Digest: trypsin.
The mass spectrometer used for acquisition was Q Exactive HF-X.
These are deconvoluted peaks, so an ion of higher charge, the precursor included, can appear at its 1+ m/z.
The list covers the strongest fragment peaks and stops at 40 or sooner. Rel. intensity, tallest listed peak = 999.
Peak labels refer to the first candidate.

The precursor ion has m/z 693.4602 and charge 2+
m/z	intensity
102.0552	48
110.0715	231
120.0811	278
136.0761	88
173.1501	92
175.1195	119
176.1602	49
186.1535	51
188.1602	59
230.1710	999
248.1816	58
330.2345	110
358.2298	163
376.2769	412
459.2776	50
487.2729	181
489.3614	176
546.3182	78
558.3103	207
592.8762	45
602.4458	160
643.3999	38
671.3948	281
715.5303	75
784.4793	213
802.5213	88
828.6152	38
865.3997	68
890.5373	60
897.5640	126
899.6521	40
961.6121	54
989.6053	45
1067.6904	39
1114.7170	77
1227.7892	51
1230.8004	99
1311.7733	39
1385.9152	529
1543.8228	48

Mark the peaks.
376.2769 -> y(1) | 489.3614 -> y(2) | 602.4458 -> y(3) | 715.5303 -> y(4) | 828.6152 -> y(5) | 899.6521 -> y(6) | 358.2298 -> b(1) | 487.2729 -> b(2) | 558.3103 -> b(3) | 671.3948 -> b(4) | 784.4793 -> b(5) | 897.5640 -> b(6) | 330.2345 -> a(1) | 459.2776 -> a(2) | 643.3999 -> a(4) | 1385.9152 -> precursor | 102.0552 -> immonium E | 230.1710 -> intact tag

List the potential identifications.
* [TMT6plex]-QEALILIK[TMT6plex] (near certain)

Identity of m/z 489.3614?
The annotation at m/z 489.3614 is y(2), which stands for the last 2 residues (IK), charge 1+.

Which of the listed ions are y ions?
y1, y2, y3, y4, y5 and y6.

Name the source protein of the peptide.
Protein Shroom4 (SHROOM4, Q9ULL8), residues 71 to 78.

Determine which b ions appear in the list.
b1, b2, b3, b4, b5 and b6.